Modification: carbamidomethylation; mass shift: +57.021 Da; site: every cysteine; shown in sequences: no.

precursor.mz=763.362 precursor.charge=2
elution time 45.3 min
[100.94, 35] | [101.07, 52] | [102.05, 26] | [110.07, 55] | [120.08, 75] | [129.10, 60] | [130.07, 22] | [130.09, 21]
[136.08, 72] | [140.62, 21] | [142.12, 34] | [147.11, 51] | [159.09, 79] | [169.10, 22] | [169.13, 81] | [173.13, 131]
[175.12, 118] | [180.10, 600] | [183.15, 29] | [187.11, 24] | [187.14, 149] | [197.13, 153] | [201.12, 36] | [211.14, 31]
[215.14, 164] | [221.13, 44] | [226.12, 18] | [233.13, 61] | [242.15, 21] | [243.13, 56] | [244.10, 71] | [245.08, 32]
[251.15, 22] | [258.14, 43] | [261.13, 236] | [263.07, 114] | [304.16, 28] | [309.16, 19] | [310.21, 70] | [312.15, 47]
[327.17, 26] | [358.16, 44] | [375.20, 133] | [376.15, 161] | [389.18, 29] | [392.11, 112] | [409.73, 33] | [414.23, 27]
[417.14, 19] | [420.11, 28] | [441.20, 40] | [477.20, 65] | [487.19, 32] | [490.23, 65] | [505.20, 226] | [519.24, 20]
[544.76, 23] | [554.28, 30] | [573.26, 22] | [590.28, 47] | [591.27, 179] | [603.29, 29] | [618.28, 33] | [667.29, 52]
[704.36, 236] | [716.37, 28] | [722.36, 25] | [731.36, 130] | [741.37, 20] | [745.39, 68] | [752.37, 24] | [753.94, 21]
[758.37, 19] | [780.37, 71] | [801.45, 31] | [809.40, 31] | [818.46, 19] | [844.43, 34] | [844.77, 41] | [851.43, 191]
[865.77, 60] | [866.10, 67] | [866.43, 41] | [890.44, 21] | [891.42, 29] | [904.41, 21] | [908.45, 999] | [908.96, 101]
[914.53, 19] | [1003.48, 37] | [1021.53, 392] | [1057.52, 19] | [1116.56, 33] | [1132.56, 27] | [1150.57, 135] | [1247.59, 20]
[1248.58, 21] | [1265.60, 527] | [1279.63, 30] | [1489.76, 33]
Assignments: imm(E) 102.05; imm(F) 120.08; y1 175.12; LT-CO internal 187.14; b2-CH4SO 197.13; LT internal 215.14; EL internal 243.13; DE internal 245.08; b2 261.13; M[Oxidation]D internal 263.07; y2 304.16; b3-CH4SO 312.15; DEL internal 358.16; y3 375.20; b3 376.15; M[Oxidation]DE internal 392.11; b4-CH4SO 441.20; a4 477.20; b4-H2O 487.19; y4 490.23; b4 505.20; b5-CH4SO 554.28; y5-H2O 573.26; a5 590.28; y5 591.27; b5 618.28; y6 704.36; parent-CH4SO^2 731.36; b7-CH4SO 758.37; y7 851.43; y8-H2O 890.44; y8-NH3 891.42; y8 908.45; y9 1021.53; y10-H2O 1132.56; y10 1150.57; y11-H2O 1247.59; y11-NH3 1248.58; y11 1265.60
Interpretation: LM[Oxidation]DELGFLTDAER
Probability: 99%
Competing matches: none
Elemental formula: C65H104N16O24S; Backbone bonds with an ion: 11 of 12; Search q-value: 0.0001; Measured neutral mass: 1524.709 Da; Residues whose order the peaks leave open: L1-M2

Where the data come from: Digestion was done with trypsin. Acquisition: HCD on Orbitrap Exploris 480.